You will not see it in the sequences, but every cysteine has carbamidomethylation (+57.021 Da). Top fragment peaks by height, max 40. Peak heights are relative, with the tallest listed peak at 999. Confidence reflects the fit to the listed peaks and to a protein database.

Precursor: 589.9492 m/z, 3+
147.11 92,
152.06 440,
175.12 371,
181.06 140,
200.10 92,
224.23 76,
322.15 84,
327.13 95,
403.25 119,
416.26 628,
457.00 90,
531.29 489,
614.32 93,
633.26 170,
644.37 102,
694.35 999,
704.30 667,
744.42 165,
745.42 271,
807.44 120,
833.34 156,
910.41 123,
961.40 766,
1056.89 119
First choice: [Gln->pyro-Glu]-QSHPEAAEQIYDLQR [very high, 99%]
Modified residues: cyclisation to pyroglutamate on the N-terminus | Elemental formula: C76H114N22O27 | Calculated mass: 1766.8224 Da | Intensity explained: 68% | Backbone bonds with an ion: 8 of 14 | Species: Caenorhabditis elegans | Neutral mass: 1766.826 Da
Labelled peaks:
- 175.12: y1
- 181.06: b2-H2O
- 416.26: y3
- 531.29: y4
- 633.26: b6
- 694.35: y5
- 704.30: b7
- 833.34: b8
- 961.40: b9

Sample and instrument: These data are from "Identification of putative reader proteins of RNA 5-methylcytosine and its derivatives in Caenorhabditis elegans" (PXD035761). This one is from Caenorhabditis elegans. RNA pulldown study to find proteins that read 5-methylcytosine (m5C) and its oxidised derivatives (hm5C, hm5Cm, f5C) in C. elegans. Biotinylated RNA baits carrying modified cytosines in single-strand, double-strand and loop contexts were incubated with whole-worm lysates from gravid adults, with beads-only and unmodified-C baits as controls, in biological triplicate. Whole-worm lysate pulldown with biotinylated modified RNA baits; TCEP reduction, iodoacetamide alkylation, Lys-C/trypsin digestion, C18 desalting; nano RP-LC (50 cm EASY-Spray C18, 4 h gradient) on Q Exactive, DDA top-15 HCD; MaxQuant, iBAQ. Sample conditions: material: whole worm lysate, RNA bait pulldown; time: gravid adult; medium: NGM plates with E. coli HB101. Digestion enzyme: trypsin. Instrument | Q Exactive. The software merged each recognised isotope cluster into one peak at charge 1.